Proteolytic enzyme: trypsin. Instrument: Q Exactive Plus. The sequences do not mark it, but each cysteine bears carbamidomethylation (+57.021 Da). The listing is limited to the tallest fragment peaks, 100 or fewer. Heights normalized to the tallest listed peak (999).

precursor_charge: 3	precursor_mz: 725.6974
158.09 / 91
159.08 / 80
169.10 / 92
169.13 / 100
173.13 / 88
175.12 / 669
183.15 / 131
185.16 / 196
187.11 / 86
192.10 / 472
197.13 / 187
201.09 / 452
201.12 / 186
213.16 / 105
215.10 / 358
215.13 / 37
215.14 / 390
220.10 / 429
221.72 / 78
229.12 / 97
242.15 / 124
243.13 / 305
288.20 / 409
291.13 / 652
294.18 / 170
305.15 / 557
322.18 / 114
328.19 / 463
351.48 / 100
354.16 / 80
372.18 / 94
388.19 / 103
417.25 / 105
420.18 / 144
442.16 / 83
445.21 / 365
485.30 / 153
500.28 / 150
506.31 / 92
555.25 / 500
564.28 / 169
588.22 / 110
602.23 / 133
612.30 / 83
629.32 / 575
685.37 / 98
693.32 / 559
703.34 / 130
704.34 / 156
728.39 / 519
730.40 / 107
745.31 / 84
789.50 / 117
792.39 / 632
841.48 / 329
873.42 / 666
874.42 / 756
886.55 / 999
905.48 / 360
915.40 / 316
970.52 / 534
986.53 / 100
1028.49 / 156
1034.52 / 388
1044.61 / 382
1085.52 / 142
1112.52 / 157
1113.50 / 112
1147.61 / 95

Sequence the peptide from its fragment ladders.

With m/z 725.6974 and charge 3+, the precursor has a neutral mass of 2174.070 Da.

Beginning at water plus a proton (19.018), read the y ions from the C-terminus:
y1 175.12: +156.10 = R
y2 288.20: +113.08 = L/I
y3 417.25: +129.05 = E
y4 564.28: +147.03 = M(+15.99)
y5 693.32: +129.04 = E
y6 792.39: +99.07 = V
y7 905.48: +113.09 = L/I
y8 1034.52: +129.04 = E
y9 1147.61: +113.09 = L/I
From the last y ion to the intact peptide (MH+): 1027.47 = unidentified residues

b ladder from the N-terminus, baseline proton = 1.007:
b2 215.10: +214.09 = possibly D + V
b3 328.19: +113.09 = L/I
b(n) 915.40: +587.21 = unidentified residues
b(n) 1028.49: +113.09 = L/I

Result: <gap 214.09>L<gap 587.21>LLELVEM(ox)ELR, incomplete where a mass is shown. Any L could be I.

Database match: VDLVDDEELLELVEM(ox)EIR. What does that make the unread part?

VD weighs 214.095, for the gap of 214.09.
VDDEE weighs 587.207, for the gap of 587.21.
Calculated mass 2174.066 Da; observed 2174.070 Da.

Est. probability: 99%
Peak identities: 158.09 [y1-17], 175.12 [y1], 187.11 [a2], 215.10 [b2], 288.20 [y2], 328.19 [b3], 388.19 [y6-17^2], 417.25 [y3], 500.28 [y4-64], 564.28 [y4], 629.32 [y5-64], 693.32 [y5], 728.39 [y6-64], 792.39 [y6], 841.48 [y7-64], 905.48 [y7], 915.40 [b8], 970.52 [y8-64], 1028.49 [b9], 1034.52 [y8], 1147.61 [y9]